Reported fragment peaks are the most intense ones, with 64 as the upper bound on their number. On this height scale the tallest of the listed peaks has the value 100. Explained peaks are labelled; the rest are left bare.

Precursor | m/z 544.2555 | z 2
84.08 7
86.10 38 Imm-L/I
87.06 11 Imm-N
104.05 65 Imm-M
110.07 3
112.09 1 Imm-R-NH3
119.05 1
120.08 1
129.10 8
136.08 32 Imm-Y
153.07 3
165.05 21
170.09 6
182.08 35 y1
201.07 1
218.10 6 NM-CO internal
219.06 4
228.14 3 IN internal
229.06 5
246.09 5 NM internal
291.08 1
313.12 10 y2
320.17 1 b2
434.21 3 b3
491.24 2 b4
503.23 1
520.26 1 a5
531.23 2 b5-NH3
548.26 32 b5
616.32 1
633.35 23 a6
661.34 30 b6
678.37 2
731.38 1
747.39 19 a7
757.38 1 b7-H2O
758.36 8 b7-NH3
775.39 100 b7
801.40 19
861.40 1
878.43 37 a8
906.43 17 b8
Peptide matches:
- RYNGGINMY [99%]
Calculated monoisotopic mass: 1086.4917 Da
Matched intensity: 84%
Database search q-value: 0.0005
Taxon: Homo sapiens

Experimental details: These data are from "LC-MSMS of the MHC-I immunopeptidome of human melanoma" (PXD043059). Source organism: Homo sapiens. Enzyme: none (no digestion step). Mass spectrometer used: orbitrap.